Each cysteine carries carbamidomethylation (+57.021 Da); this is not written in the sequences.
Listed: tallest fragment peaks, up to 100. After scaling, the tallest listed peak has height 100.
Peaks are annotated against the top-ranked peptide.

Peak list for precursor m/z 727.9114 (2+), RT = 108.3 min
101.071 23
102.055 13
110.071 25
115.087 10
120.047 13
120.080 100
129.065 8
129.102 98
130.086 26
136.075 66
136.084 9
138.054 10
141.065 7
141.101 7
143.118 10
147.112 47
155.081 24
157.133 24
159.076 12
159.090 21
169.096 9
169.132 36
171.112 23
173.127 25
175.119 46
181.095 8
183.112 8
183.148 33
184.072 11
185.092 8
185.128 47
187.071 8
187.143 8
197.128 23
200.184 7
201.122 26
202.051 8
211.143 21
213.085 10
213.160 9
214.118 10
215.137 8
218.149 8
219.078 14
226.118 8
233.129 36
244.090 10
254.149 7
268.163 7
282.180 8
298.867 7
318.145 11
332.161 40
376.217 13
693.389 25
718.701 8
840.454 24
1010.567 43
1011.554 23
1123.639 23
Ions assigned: 147.112 [y1 +K] | 218.149 [y2 +A] | 376.217 [y4 +SA] | 693.389 [y7 +GFL] | 840.454 [y8 +F] | 1010.567 [y10 +GL] | 1123.639 [y11 +I] | 185.128 [b2 +LA] | 332.161 [b3 +M[+15.9949]] | 129.102 [y1-H2O] | 130.086 [y1-NH3] | 201.122 [y2-NH3] | 268.163 [b3-CH4SO] | 157.133 [a2] | 318.145 [M[+15.9949]IG internal] | 120.080 [immonium F]
Suggested sequence: LAM[+15.9949]IGLFGFLSAAK
Probability correct: 0.90
Could also be: none found
Mods: oxidation on M3
Chemical formula: C69H111N15O17S
Theoretical neutral mass: 1453.8003 Da
Mass error: +5.5 ppm
Backbone bonds with an ion: 8 of 13
Observed mass: 1453.808 Da
Residues whose order the peaks leave open: L1-A2, G5-L6, G8-L10, S11-A12

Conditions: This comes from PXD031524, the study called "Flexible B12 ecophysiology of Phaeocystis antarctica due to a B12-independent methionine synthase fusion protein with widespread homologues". Taxon: Phaeocystis antarctica. Proteolytic enzyme: trypsin. Data acquired on Q Exactive.